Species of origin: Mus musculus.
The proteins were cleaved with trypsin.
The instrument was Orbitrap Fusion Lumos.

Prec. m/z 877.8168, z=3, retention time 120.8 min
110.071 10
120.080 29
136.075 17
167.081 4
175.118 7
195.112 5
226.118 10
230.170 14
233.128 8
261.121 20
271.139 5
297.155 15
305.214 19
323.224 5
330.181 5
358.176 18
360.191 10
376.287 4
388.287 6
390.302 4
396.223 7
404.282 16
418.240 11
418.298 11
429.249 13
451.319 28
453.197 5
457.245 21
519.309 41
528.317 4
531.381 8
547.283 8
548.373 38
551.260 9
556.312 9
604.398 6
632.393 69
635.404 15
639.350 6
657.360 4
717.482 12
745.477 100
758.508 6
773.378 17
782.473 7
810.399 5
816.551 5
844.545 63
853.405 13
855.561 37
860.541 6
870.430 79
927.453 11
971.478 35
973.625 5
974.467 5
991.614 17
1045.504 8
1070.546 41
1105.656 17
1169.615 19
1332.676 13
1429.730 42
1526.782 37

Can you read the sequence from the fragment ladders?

With m/z 877.8168 and charge 3+, the precursor has a neutral mass of 2630.429 Da.

y ions read from the C-terminal end; the starting point is water plus a proton (19.018):
y1 175.118: +156.100 = R
y(n) 418.240: +243.122 = a gap that may be R + S (this step gives no order)
y(n) 547.283: +129.043 = E
y(n) 773.378: +226.095 = a gap that may be E + P (this step gives no order)
y(n) 870.430: +97.052 = P
y(n) 971.478: +101.048 = T
y(n) 1070.546: +99.068 = V
y(n) 1169.615: +99.069 = V
y(n) 1332.676: +163.061 = Y
y(n) 1429.730: +97.054 = P
y(n) 1526.782: +97.052 = P
What remains between the final y ion and the whole peptide (MH+)? 1104.65 = residues left unassigned

b ladder as read from the N-terminus, with a proton (1.007) as the base:
b1 404.282: +403.275 = V with the terminal +304.21
b2 519.309: +115.027 = D
b3 632.393: +113.084 = L/I
b4 745.477: +113.084 = L/I
b5 844.545: +99.068 = V
b6 991.614: +147.069 = F
b7 1105.656: +114.042 = N

These steps get as far as [TMTpro]-VDLLVFNPPYVVTP[226.095]E[243.122]R, leaving the gaps open. L stands for leucine or isoleucine, which have the same mass.

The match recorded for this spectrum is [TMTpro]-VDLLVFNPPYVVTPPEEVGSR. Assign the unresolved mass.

226.095 = PE (calculated 226.095)
243.122 = VGS (calculated 243.122)
Its calculated mass is 2630.428 Da, and the precursor gives 2630.429.

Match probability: 99%
Fragment annotation: F immonium = 120.080 | Y immonium = 136.075 | y1 = 175.118 | internal-PP = 195.112 | internal-PY-CO = 233.128 | internal-PY = 261.121 | intact tag = 305.214 | internal-PPY = 358.176 | internal-PYV = 360.191 | a1 = 376.287 | b1 = 404.282 | y4 = 418.240 | internal-PPEE = 453.197 | internal-PPYV = 457.245 | b2 = 519.309 | y5 = 547.283 | internal-PPYVV = 556.312 | a3 = 604.398 | b3 = 632.393 | internal-PPYVVT = 657.360 | a4 = 717.482 | b4 = 745.477 | y7 = 773.378 | a5 = 816.551 | b5 = 844.545 | y8-NH3 = 853.405 | y8 = 870.430 | y9 = 971.478 | b6 = 991.614 | y10 = 1070.546 | b7 = 1105.656 | y11 = 1169.615 | y12 = 1332.676 | y13 = 1429.730 | y14 = 1526.782